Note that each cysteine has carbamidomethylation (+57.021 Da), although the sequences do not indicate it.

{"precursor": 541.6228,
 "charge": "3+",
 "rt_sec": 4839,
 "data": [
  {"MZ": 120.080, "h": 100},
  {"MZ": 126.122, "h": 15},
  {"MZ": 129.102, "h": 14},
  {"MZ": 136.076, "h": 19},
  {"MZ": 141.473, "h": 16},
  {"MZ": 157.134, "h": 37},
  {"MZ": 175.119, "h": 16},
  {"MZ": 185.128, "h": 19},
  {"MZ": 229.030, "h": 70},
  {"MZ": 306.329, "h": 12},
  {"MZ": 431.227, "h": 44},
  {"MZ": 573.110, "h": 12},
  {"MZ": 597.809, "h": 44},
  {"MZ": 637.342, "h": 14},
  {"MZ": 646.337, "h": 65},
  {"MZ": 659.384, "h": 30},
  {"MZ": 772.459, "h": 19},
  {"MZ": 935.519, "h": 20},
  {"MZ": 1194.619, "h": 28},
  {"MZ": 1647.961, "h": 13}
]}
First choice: ALFPGSDYIDQLKR, probability 99%
PTMs: none | Molecular formula: C74H115N19O22 | Intensity explained: 73% | Bond coverage: 7 of 13 | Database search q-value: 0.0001 | Protein: Mitogen-activated protein kinase 11 (MAPK11, Q15759) | Organism: Homo sapiens | Precursor neutral mass: 1621.847 Da
Peak annotations:
| m/z | ion |
|---|---|
| 120.080 | immonium F |
| 136.076 | immonium Y |
| 157.134 | a2 |
| 175.119 | y1 |
| 185.128 | b2 |
| 431.227 | y11^3+ |
| 597.809 | y10^2+ |
| 646.337 | y11^2+ |
| 659.384 | y5 |
| 772.459 | y6 |
| 935.519 | y7 |
| 1194.619 | y10 |

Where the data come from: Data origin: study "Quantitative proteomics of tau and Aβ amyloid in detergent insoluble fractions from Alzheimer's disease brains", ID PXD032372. The sample comes from Homo sapiens. Experimental condition: material: frontal cortex; clinical group: Alzheimer's disease. The proteins underwent trypsin digestion. Spectra were acquired by HCD fragmentation; the instrument was Orbitrap Eclipse.